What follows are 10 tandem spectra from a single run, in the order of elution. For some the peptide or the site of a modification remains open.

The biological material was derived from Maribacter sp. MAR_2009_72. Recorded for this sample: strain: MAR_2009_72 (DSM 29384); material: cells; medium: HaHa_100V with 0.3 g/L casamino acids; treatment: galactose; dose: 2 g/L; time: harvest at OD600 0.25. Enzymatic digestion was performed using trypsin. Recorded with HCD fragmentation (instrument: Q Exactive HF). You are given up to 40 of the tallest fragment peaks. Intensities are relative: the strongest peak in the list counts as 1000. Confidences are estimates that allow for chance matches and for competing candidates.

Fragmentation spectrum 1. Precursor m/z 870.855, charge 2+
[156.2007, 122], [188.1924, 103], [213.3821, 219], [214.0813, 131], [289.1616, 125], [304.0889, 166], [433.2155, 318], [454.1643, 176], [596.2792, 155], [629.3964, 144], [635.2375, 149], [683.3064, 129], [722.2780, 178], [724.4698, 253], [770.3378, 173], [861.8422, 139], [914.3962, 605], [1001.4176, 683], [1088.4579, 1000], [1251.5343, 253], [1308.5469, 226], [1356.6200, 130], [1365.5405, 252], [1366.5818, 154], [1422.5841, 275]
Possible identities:
#1 GSSSGGGYSSGSSSYGSGGR | secure
Matched intensity: 73%; Bonds covered: 11 of 19; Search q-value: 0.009
Peak labels: y3 289.1616, y5 433.2155, y6 596.2792, y7 683.3064, y8 770.3378, y10 914.3962, y11 1001.4176, y12 1088.4579, y13 1251.5343, y14 1308.5469, y16 1422.5841, b3-H2O 214.0813, b8-H2O 635.2375, b9-H2O 722.2780, precursor-H2O^2+ 861.8422

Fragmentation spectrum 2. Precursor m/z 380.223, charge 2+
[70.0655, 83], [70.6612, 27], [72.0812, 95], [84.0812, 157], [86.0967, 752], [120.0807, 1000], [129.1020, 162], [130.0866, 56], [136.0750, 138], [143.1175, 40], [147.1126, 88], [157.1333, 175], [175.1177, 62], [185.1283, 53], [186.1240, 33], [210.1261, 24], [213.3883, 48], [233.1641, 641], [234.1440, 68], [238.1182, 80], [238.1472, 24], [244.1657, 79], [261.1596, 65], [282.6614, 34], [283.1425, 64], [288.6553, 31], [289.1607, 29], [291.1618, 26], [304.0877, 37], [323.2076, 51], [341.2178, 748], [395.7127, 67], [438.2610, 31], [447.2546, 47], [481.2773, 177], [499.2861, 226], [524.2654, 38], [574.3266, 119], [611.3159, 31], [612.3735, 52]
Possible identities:
#1 FIGTPPK | probable
Matched intensity: 75%; Bonds covered: 5 of 6; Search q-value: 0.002
Peak labels: y1 147.1126, y2 244.1657, y3 341.2178, y5 499.2861, y6 612.3735, b2 261.1596, y1-H2O 129.1020, y1-NH3 130.0866, y3-H2O 323.2076, y5-H2O 481.2773, a2 233.1641, immonium P 70.0655, immonium K-NH3 84.0812, immonium L/I 86.0967, immonium F 120.0807

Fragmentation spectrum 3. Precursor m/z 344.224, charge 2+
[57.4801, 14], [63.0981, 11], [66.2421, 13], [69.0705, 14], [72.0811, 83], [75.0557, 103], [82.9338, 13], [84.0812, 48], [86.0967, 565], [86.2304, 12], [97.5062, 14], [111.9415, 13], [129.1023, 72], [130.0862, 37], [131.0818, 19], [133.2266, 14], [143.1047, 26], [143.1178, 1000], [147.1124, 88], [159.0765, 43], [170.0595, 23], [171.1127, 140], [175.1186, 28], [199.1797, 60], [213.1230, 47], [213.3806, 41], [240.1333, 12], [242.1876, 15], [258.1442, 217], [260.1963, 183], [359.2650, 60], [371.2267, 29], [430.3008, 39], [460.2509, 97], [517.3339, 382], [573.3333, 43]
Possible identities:
#1 GISAVLK | favoured
Peak labels: y1 147.1124, y2 260.1963, y3 359.2650, y4 430.3008, y5 517.3339, b2 171.1127, b3 258.1442, y1-H2O 129.1023, y1-NH3 130.0862, y2-H2O 242.1876, b3-H2O 240.1333, a2 143.1178, int SA-CO 131.0818, int SA 159.0765, int ISAV 371.2267, immonium V 72.0811, immonium K-NH3 84.0812, immonium L/I 86.0967

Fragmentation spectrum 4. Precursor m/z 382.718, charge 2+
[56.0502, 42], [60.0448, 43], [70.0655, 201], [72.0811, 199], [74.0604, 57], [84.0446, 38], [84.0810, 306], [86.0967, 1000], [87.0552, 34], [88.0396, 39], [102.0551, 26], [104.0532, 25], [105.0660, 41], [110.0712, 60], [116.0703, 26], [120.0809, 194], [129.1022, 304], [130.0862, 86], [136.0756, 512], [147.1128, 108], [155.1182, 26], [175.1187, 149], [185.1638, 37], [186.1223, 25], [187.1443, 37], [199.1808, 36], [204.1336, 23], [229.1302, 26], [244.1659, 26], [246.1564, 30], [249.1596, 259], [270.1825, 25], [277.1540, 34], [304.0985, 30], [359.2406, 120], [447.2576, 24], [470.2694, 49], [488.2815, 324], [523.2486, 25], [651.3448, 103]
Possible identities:
#1 LYLGNGK | probable
Matched intensity: 66%; Bonds covered: 5 of 6; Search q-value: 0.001
Peak labels: y1 147.1128, y2 204.1336, y5 488.2815, y6 651.3448, b2 277.1540, b4 447.2576, y1-H2O 129.1022, y1-NH3 130.0862, y2-H2O 186.1223, a2 249.1596, immonium K-NH3 84.0810, immonium L/I 86.0967, immonium N 87.0552, immonium Y 136.0756

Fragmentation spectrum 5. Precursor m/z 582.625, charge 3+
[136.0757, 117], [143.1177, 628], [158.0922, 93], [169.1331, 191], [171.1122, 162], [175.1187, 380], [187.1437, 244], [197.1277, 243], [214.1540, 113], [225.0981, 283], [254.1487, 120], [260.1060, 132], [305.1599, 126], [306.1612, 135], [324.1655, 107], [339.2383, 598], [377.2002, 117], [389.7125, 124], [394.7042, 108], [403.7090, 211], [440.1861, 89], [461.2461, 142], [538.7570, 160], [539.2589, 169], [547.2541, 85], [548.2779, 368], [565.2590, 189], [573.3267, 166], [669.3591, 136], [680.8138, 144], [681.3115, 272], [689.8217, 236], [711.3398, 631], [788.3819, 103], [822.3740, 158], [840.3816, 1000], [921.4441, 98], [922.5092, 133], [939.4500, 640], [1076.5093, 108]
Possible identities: unassigned

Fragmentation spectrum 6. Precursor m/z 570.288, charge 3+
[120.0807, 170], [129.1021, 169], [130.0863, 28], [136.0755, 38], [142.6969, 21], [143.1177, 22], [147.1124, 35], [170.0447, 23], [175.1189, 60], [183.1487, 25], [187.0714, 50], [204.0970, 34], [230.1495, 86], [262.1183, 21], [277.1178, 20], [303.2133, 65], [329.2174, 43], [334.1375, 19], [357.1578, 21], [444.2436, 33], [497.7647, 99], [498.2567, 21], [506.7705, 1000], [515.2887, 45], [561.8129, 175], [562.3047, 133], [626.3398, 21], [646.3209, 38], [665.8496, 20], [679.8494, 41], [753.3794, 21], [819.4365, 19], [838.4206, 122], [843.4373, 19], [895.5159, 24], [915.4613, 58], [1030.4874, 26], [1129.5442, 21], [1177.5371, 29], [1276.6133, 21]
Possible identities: unknown

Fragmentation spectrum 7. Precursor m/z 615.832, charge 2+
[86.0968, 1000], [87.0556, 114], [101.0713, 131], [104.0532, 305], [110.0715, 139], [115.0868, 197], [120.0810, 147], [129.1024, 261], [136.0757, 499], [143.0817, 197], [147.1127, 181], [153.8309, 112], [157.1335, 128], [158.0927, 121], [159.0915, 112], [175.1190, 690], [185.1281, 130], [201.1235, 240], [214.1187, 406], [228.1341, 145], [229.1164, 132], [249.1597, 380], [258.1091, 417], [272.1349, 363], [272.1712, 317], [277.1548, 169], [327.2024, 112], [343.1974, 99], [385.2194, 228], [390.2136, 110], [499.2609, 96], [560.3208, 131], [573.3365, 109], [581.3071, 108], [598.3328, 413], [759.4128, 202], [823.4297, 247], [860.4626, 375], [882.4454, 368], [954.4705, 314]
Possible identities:
#1 QELTKNDINR | uncertain
Peak labels: y1 175.1190, y6 759.4128, y7 860.4626, b2 258.1091, y1-NH3 158.0927, y2-NH3 272.1349, y3-NH3 385.2194, y4-H2O 499.2609, a1 101.0713, a3 343.1974, immonium L/I 86.0968, immonium N 87.0556

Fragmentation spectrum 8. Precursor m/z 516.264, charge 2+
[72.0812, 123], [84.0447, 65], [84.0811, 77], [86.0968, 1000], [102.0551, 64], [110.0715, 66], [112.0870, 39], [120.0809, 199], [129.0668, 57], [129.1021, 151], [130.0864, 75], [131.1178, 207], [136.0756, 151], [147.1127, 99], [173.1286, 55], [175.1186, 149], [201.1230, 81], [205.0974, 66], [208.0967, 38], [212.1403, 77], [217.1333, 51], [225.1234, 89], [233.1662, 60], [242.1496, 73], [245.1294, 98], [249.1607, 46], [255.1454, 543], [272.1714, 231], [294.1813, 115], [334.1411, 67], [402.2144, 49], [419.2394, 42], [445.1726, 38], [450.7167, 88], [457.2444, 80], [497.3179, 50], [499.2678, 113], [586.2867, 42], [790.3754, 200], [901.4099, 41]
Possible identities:
#1 LQGFEYFK | probable
Matched intensity: 55%; Bonds covered: 5 of 7; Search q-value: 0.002
Peak labels: y1 147.1127, y2 294.1813, y3 457.2444, y4 586.2867, y6 790.3754, b2 242.1496, y1-H2O 129.1021, y1-NH3 130.0864, y7-NH3 901.4099, y7-H2O^2+ 450.7167, b2-NH3 225.1234, int GF 205.0974, int GFE 334.1411, immonium E-H2O 84.0447, immonium K-NH3 84.0811, immonium L/I 86.0968, immonium E 102.0551, immonium F 120.0809, immonium Y 136.0756

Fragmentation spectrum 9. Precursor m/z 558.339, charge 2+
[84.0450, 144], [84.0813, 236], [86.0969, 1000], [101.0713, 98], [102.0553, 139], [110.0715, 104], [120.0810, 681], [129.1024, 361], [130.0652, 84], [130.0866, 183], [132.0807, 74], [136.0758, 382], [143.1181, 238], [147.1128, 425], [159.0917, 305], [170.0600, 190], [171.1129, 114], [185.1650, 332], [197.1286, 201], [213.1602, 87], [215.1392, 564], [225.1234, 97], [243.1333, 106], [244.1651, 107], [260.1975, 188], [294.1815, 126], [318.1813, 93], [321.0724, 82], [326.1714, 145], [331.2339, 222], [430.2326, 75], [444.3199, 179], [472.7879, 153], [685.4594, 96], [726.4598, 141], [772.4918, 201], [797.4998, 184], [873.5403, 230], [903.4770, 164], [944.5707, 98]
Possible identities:
#1 ELTSQILALK | secure
Matched intensity: 54%; Bonds covered: 7 of 9; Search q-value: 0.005
Peak labels: y1 147.1128, y2 260.1975, y3 331.2339, y4 444.3199, y6 685.4594, y7 772.4918, y8 873.5403, b2 243.1333, y1-H2O 129.1024, y1-NH3 130.0866, b2-H2O 225.1234, b3-H2O 326.1714, a1 102.0553, a2 215.1392, int LTSQ 430.2326, immonium E-H2O 84.0450, immonium K-NH3 84.0813, immonium L/I 86.0969, immonium Q 101.0713

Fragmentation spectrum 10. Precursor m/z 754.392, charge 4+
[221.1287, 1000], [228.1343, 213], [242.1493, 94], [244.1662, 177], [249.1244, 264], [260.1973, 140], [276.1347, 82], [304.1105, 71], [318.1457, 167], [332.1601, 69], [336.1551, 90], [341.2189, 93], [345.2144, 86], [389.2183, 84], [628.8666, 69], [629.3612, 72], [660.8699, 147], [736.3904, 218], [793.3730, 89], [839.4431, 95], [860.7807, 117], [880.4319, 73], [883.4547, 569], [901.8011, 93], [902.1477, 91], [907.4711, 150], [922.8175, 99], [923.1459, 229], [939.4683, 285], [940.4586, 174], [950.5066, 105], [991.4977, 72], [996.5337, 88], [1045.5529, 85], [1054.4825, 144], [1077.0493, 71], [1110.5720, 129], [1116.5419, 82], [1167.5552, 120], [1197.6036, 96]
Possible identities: unknown